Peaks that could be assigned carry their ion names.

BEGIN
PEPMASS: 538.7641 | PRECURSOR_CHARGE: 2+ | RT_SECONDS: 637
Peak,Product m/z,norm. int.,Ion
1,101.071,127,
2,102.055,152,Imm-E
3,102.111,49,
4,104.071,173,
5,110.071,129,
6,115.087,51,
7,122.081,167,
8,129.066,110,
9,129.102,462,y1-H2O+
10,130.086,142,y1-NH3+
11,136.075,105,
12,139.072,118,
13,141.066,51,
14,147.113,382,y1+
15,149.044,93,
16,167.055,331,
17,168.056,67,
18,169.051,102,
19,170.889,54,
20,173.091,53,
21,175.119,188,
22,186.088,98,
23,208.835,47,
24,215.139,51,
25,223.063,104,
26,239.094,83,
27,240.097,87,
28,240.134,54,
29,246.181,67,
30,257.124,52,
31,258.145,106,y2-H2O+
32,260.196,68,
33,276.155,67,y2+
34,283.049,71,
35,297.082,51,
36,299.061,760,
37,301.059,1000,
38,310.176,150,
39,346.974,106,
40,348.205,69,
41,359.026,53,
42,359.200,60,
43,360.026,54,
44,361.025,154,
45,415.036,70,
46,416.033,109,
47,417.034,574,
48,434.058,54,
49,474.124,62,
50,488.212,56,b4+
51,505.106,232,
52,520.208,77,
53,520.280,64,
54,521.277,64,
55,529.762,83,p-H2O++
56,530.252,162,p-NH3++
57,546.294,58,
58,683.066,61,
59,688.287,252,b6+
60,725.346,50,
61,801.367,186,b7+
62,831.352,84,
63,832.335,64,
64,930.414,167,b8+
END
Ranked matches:
1. TRDDAELEK (prob. 0.95)
Mods: none
Share of listed intensity explained: 25%
Bond coverage: 4 of 8
Protein: BUD13 homolog (Mp_7g05140, A0AAF6BWB2)
Position in protein: 474-482
Species: Marchantia polymorpha
Neutral mass: 1075.514 Da

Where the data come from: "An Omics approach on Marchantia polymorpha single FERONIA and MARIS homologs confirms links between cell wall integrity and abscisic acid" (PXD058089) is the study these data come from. Source species: Marchantia polymorpha. Conditions of this sample: run type: fraction series; material: thallus with rhizoids; pooled conditions: Tak-1, Tak-2, Mpfer-1, Mpmri-1; extract: strong cation exchange fractionation; fraction: SCX fraction 6. For digestion, trypsin was used. The fragmentation method was HCD, and the measurements were made on Q Exactive Plus.